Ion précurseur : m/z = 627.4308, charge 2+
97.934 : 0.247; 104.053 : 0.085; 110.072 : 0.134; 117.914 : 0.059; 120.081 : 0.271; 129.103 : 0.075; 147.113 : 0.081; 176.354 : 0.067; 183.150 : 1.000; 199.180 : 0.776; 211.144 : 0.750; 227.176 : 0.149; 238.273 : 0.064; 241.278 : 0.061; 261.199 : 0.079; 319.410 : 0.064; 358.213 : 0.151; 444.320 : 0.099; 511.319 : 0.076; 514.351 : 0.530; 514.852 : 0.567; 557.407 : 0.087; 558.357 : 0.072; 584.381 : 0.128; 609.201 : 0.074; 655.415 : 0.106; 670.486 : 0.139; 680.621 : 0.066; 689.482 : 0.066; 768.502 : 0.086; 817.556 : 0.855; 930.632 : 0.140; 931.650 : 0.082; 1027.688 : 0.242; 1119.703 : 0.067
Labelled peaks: y1 = 147.11, y4 = 444.32, y5 = 557.41, y6 = 670.49, y7 = 817.56, y8 = 930.63, y9 = 1027.69, y9 2+ = 514.35, b2 = 227.18, b5 = 584.38, y1-H2O = 129.10, a2 = 199.18, internal LP-CO = 183.15, internal LP = 211.14, internal PLF = 358.21, internal PLFILA = 655.42, Imm-F = 120.08, y9 2+ iso1 = 514.85
Call: LLPLFILALLK
Confidence in the match: 0.99
Elemental formula: C65H112N12O12
Theoretical neutral mass: 1252.8523 Da
Mass error: -4.2 ppm
Intensity explained: 81%
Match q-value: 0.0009
Source protein: Protein transport protein SEC24 (NEMVEDRAFT_v1g142809, A7T276)
Location: 556-566
Species: Nematostella vectensis
Neutral mass: 1252.847 Da
Residues the ladder does not order: A8-L10

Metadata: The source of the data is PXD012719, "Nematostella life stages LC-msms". The material is from Nematostella vectensis. The protein sample was treated with trypsin for digestion. Spectra from Q Exactive, fragmentation method HCD.